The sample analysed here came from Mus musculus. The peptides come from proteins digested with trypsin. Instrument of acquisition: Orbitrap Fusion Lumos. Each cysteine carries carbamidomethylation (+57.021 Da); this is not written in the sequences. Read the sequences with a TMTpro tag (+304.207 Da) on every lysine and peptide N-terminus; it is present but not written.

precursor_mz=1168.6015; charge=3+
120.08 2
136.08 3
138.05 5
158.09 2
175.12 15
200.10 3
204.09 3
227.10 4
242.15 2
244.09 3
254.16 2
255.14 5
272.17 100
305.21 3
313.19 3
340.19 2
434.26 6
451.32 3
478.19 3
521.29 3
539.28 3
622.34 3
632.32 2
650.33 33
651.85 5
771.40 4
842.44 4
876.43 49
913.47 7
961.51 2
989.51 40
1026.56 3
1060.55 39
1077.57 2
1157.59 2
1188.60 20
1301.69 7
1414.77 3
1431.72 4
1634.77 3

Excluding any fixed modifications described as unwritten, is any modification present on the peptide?
Nope.

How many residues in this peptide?
Its length is 29 residues.

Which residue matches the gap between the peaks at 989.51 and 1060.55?
The difference is 71.04, which corresponds to alanine (A), residue mass 71.04.

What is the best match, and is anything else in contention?
* ESEPELAQLLVDQIYENAMIAAGLVDDPR - 0.99

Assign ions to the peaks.
136.08 [immonium Y], 158.09 [y1-NH3], 175.12 [y1], 200.10 [AQ internal], 227.10 [EP internal], 242.15 [QL internal], 244.09 [DQ internal], 254.16 [y2-H2O], 255.14 [y2-NH3], 272.17 [y2], 305.21 [cleaved tag], 313.19 [LAQ internal], 340.19 [PEL internal], 434.26 [b1], 478.19 [YENA internal], 521.29 [b2], 539.28 [PELAQ internal], 622.34 [a3], 632.32 [b3-H2O], 650.33 [b3], 771.40 [y7], 842.44 [y8], 876.43 [b5], 913.47 [y9], 961.51 [a6], 989.51 [b6], 1026.56 [y10], 1060.55 [b7], 1157.59 [y11], 1188.60 [b8], 1301.69 [b9], 1414.77 [b10], 1634.77 [y15]

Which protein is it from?
Heat shock protein 75 kDa, mitochondrial (Trap1, Q9CQN1), residues 661 to 689.

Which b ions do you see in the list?
b1, b2, b3, b5, b6, b7, b8, b9 and b10.

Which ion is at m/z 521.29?
The peak at m/z 521.29 belongs to b2, i.e. the first 2 residues (ES), charge 1+.